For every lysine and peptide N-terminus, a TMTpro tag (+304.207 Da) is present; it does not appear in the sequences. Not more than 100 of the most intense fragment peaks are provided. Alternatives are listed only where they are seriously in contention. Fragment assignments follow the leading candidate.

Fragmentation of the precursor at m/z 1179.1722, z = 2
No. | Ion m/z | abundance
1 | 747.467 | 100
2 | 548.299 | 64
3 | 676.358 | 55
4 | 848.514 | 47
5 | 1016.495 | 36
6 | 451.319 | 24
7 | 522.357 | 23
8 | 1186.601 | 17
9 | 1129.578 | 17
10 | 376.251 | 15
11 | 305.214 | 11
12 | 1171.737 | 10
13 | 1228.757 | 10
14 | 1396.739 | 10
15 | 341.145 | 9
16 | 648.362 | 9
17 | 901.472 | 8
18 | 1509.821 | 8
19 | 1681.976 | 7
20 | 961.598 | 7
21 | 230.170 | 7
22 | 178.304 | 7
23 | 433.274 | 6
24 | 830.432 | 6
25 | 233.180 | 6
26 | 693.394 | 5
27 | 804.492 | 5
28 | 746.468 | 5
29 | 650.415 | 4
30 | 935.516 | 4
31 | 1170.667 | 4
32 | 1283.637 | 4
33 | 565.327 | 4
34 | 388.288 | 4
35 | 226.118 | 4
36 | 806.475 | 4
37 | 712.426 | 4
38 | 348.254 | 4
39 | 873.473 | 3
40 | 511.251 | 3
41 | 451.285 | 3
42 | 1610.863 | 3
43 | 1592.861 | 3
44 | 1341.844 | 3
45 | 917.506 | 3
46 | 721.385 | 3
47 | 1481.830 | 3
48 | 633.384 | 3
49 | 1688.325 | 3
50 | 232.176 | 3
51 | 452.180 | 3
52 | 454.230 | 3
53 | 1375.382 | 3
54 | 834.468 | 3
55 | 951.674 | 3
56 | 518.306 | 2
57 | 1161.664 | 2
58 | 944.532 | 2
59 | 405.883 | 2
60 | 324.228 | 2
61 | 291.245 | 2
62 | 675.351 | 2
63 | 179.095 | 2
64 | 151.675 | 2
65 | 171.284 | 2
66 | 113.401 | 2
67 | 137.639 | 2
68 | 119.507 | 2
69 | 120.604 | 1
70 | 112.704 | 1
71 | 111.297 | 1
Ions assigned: int. QP at 226.118 | tag ion at 305.214 | int. PLI at 324.228 | int. DQP at 341.145 | a(1) at 348.254 | b(1) at 376.251 | b(2) at 433.274 | y(1) at 451.319 | int. PGADL at 454.230 | int. PGADLG at 511.251 | y(2) at 522.357 | b(3) at 548.299 | y(3)-NH3 at 633.384 | a(4) at 648.362 | y(3) at 650.415 | b(4) at 676.358 | y(4) at 747.467 | b(6) at 830.432 | y(5) at 848.514 | a(7) at 873.473 | b(7) at 901.472 | y(6) at 961.598 | b(8) at 1016.495 | b(9) at 1129.578 | y(8) at 1171.737 | b(10) at 1186.601 | y(9) at 1228.757 | y(10) at 1341.844 | b(12) at 1396.739 | a(13) at 1481.830 | b(13) at 1509.821 | b(14)-H2O at 1592.861 | b(14) at 1610.863 | y(14) at 1681.976
First choice: AGDQPGADLGPLITPQAK, probability 99%
Mods: only the fixed ones
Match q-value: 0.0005
Protein match: Methylmalonate-semialdehyde/malonate-semialdehyde dehydrogenase [acylating], mitochondrial (Aldh6a1, Q9EQ20)
Protein positions: 347-364
Order taken from the database: P5-G6, P11-L12

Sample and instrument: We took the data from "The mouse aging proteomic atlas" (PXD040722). Sample origin: Mus musculus. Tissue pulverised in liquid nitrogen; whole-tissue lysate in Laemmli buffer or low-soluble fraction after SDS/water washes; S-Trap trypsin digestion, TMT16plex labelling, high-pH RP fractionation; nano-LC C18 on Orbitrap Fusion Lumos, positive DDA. Experimental condition: strain: C57BL/6J; genotype: wild type; mixed in run: ages 6, 15, 24 and 30 months. The protein sample was treated with trypsin for digestion. The peptides were measured on Orbitrap Fusion Lumos.